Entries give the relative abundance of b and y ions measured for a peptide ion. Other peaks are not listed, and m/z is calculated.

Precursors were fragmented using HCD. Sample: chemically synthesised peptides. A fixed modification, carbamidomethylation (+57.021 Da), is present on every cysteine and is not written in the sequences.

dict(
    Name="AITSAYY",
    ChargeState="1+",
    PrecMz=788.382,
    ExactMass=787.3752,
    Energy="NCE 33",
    peaks={182.081: (1976, "y1"), 185.128: (10000, "b2"), 286.176: (6978, "b3"), 345.145: (9067, "y2"), 373.208: (2325, "b4"), 416.182: (930, "y3"), 444.245: (3489, "b5"), 607.309: (930, "b6")}
)

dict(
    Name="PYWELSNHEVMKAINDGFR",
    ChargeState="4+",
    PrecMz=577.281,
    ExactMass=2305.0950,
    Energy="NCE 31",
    peaks={175.119: (1400, "y1"), 261.123: (6699, "b2"), 304.643: (100, "y5^2+"), 361.185: (500, "y6^2+"), 379.209: (7900, "y3"), 447.203: (1300, "b3"), 460.751: (2100, "y8^2+"), 472.907: (1801, "y12^3+"), 494.236: (3000, "y4"), 510.921: (500, "y13^3+"), 514.235: (700, "b8^2+"), 526.271: (1300, "y9^2+"), 529.254: (300, "b13^3+"), 539.932: (1000, "y14^3+"), 575.805: (1600, "y10^2+"), 576.245: (1400, "b4"), 577.626: (2100, "y15^3+"), 578.757: (1500, "b9^2+"), 608.279: (10000, "y5"), 620.640: (1899, "y16^3+"), 628.291: (1100, "b10^2+"), 640.327: (2600, "y11^2+"), 643.305: (100, "b16^3+"), 662.312: (200, "b17^3+"), 682.667: (4700, "y17^3+"), 689.329: (800, "b5"), 693.811: (200, "b11^2+"), 708.856: (1899, "y12^2+"), 711.335: (100, "b18^3+"), 721.363: (5400, "y6"), 737.021: (1600, "y18^3+"), 757.858: (600, "b12^2+"), 765.878: (1200, "y13^2+"), 776.361: (400, "b6"), 792.400: (7202, "y7"), 809.394: (4399, "y14^2+"), 865.936: (6602, "y15^2+"), 890.404: (300, "b7"), 920.495: (1899, "y8"), 930.457: (6499, "y16^2+"), 1023.497: (600, "y17^2+"), 1051.535: (1600, "y9"), 1150.604: (1000, "y10"), 1156.506: (100, "b9"), 1255.574: (400, "b10"), 1279.646: (400, "y11"), 1386.615: (100, "b11")}
)

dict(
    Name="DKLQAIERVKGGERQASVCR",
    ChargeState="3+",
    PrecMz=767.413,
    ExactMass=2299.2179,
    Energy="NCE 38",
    peaks={175.119: (10000, "y1"), 244.129: (7143, "b2"), 335.150: (1111, "y2"), 357.213: (5081, "b3"), 438.727: (3492, "y7^2+"), 521.250: (1111, "y4"), 531.759: (794, "y9^2+"), 556.309: (794, "b5"), 560.270: (1587, "y10^2+"), 592.287: (3174, "y5"), 624.317: (1587, "y11^2+"), 669.393: (794, "b6"), 673.852: (2700, "y12^2+"), 720.346: (3492, "y6"), 751.902: (1587, "y13^2+"), 790.947: (1587, "b14^2+"), 816.423: (635, "y14^2+"), 854.976: (476, "b15^2+"), 876.447: (635, "y7"), 908.484: (1270, "y16^2+"), 972.513: (953, "y17^2+"), 983.545: (635, "b18^2+"), 1063.560: (794, "b19^2+")}
)

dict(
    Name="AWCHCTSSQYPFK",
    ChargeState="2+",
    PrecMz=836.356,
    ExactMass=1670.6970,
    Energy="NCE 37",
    peaks={147.113: (3301, "y1"), 258.124: (2800, "b2"), 294.181: (4299, "y2"), 391.234: (10000, "y3"), 418.154: (1801, "b3"), 554.297: (2000, "y4"), 555.213: (1600, "b4"), 627.782: (600, "y10^2+"), 715.244: (1899, "b5"), 769.388: (600, "y6"), 816.292: (1100, "b6"), 856.420: (800, "y7"), 903.324: (600, "b7"), 957.468: (1000, "y8"), 990.356: (500, "b8"), 1117.498: (1700, "y9"), 1118.414: (1400, "b9"), 1254.557: (800, "y10")}
)

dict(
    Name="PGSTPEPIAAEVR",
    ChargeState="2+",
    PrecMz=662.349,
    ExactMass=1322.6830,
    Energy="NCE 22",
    peaks={155.081: (500, "b2"), 175.119: (100, "y1"), 242.114: (700, "b3"), 274.187: (1801, "y2"), 343.161: (5200, "b4"), 403.230: (300, "y3"), 474.267: (400, "y4"), 491.272: (1000, "y9^2+"), 541.796: (500, "y10^2+"), 545.304: (400, "y5"), 569.257: (1500, "b6"), 755.441: (3000, "y7"), 779.393: (300, "b8"), 850.430: (200, "b9"), 884.484: (400, "y8"), 981.536: (10000, "y9"), 1050.510: (1100, "b11"), 1082.584: (500, "y10"), 1169.616: (400, "y11"), 1226.638: (500, "y12")}
)